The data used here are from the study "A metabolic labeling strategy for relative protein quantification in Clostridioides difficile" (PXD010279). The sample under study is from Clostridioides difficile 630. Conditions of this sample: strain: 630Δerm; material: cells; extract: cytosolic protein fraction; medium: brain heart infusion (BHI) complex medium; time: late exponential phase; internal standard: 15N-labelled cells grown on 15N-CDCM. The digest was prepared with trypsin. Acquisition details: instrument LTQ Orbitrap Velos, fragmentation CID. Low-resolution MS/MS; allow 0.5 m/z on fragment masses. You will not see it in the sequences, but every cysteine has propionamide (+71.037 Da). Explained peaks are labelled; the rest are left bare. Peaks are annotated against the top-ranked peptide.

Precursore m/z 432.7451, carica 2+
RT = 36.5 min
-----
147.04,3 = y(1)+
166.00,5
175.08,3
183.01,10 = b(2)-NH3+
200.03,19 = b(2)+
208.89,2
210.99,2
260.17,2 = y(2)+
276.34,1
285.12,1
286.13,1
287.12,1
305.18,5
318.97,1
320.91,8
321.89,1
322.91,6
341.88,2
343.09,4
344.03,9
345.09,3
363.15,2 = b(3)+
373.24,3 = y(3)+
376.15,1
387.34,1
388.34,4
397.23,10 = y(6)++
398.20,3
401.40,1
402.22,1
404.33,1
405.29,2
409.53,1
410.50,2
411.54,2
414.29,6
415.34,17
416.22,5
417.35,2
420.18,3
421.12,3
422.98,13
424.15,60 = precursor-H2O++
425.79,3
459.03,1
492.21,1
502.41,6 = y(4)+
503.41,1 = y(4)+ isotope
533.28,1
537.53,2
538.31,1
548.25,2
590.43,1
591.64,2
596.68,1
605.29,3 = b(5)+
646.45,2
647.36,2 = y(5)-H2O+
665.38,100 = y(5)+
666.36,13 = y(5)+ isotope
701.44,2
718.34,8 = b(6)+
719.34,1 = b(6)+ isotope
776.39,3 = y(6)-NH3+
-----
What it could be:
  AQYELIK: very strong
Modified residues: none
Formula: C40H65N9O12
Calculated monoisotopic mass: 863.4753 Da
Precursor mass error: +0.4 ppm
Cleavages seen: 6 of 6
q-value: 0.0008
Protein match: ATP-dependent DNA helicase PcrA (pcrA, Q18D66)
Residues: 226-232
Neutral mass: 863.476 Da
Order taken from the database: none